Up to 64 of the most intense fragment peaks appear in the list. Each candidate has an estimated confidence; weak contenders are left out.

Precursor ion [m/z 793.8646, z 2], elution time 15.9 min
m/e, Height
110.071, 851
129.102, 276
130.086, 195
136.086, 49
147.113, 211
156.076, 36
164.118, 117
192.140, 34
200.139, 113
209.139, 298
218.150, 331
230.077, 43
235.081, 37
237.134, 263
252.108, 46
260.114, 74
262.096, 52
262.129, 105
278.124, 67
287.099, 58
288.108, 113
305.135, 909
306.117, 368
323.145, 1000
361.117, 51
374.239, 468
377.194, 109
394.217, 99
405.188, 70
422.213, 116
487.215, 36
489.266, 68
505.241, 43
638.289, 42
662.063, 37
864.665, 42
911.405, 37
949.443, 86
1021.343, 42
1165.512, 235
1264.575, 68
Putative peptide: ANHVTDTNMNDGVAK
Certainty: near certain, 99%
Mods: none | Formula: C63H103N21O25S | Theoretical neutral mass: 1585.7155 Da | Backbone bonds with an ion: 7 of 14 | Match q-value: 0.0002 | From protein: HAD hydrolase, IIB family protein (BG04_4363, A0A0B6AKI7) | Location: 246-260 | Precursor neutral mass: 1585.715 Da
Annotation: 147.11 (y1) | 218.15 (y2) | 374.24 (y4) | 489.27 (y5) | 949.44 (y9) | 1165.51 (y11) | 1264.58 (y12) | 323.15 (b3) | 422.21 (b4) | 638.29 (b6) | 129.10 (y1-18) | 130.09 (y1-17) | 200.14 (y2-18) | 305.14 (b3-18) | 306.12 (b3-17) | 405.19 (b4-17) | 394.22 (a4) | 209.14 (int HV-28) | 230.08 (int ND) | 237.13 (int HV) | 252.11 (int NH) | 287.10 (int NDG) | 361.12 (int MND) | 110.07 (imm(H))

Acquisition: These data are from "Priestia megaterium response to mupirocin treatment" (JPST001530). Taxonomy: Priestia megaterium NBRC 15308 = ATCC 14581. Proteomic analysis of Priestia megaterium cells on a Q Exactive mass spectrometer. Conditions of this sample: strain: NBRC 15308 (ATCC 14581). The enzyme used for digestion was trypsin. Note that the instrument was Q Exactive.